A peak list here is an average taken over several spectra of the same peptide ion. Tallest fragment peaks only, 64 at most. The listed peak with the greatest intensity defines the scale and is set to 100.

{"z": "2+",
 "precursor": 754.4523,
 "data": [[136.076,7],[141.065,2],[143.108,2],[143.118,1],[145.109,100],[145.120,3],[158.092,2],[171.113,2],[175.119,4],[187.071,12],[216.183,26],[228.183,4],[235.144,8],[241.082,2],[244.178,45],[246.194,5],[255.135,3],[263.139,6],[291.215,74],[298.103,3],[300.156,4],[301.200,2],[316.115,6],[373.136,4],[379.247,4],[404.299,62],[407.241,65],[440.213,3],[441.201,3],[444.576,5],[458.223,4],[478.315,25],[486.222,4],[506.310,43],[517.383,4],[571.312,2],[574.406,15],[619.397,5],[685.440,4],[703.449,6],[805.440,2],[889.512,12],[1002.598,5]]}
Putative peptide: [iTRAQ4plex]-VYVIGEEGILK[iTRAQ4plex]
Match confidence: 99%
Calculated monoisotopic mass: 1506.8901 Da
Bonds covered: 9 of 10
Ions assigned: 136.076 [imm Y], 143.118 [int IG-CO], 145.109 [whole tag], 171.113 [int IG], 187.071 [int GE], 216.183 [a1], 235.144 [int YV-CO], 244.178 [b1], 263.139 [int YV], 291.215 [y1], 298.103 [int GEE-H2O], 300.156 [int IGE], 316.115 [int GEE], 373.136 [int GEEG], 379.247 [a2], 404.299 [y2], 407.241 [b2], 478.315 [a3], 506.310 [b3], 517.383 [y3], 574.406 [y4], 619.397 [b4], 685.440 [y5-H2O], 703.449 [y5], 889.512 [y7], 1002.598 [y8]

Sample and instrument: Sample species: Arabidopsis thaliana. Ion dissociation was performed by HCD.